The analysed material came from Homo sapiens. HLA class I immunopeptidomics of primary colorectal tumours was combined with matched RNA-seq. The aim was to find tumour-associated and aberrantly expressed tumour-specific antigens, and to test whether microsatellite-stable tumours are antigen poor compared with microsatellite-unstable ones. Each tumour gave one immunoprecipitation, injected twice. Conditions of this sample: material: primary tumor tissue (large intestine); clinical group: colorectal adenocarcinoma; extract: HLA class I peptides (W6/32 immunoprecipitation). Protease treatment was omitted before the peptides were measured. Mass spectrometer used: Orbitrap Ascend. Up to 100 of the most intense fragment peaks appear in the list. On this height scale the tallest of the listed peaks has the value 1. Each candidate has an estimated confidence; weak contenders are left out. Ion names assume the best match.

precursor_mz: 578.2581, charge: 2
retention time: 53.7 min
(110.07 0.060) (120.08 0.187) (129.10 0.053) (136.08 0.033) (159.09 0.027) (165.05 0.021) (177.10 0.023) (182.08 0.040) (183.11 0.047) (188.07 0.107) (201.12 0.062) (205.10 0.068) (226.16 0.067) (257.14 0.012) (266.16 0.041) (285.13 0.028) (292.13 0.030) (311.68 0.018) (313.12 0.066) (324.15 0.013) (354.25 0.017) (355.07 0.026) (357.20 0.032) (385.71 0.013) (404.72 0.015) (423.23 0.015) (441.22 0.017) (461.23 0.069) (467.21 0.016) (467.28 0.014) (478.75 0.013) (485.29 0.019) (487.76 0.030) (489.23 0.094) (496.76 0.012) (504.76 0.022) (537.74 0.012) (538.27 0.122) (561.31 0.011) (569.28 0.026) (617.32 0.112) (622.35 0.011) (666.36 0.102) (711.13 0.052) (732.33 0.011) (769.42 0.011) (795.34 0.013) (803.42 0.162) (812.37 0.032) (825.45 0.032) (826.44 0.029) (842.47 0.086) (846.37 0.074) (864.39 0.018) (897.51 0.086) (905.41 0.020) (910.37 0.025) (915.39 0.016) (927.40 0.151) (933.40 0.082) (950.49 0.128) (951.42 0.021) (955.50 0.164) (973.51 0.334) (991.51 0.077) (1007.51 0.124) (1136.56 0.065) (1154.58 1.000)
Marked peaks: 205.10 = y1 +W, 292.13 = y2 +S, 812.37 = y6, 927.40 = y7 +D, 864.39 = b7, 951.42 = b8 +S, 795.34 = y6-NH3, 910.37 = y7-NH3, 285.13 = b5-H2O++, 732.33 = b6-H2O, 846.37 = b7-H2O, 933.40 = b8-H2O, 467.21 = b8-H2O++, 201.12 = a2, 136.08 = Imm-Y, 159.09 = Imm-W
Candidate sequences:
1. EVDSRYNSW (0.90)
Elemental formula: C50H70N14O18
Monoisotopic mass: 1154.4993 Da
Mass error: +2.1 ppm
Explained intensity: 15%
Source protein: UDP-glucose:glycoprotein glucosyltransferase 1 (UGGT1, Q9NYU2)
Location: 465-473
Protein's organism: Homo sapiens
Probable co-eluting peptide: FGFHKPKMY (2+, m/z 577.80): 182.08 = y1, 313.12 = y2, 441.22 = y3, 489.23 = b4, 538.27 = y4, 617.32 = b5, 666.36 = y5, 803.42 = y6, 842.47 = b7, 950.49 = y7, 973.51 = b8, 1007.51 = y8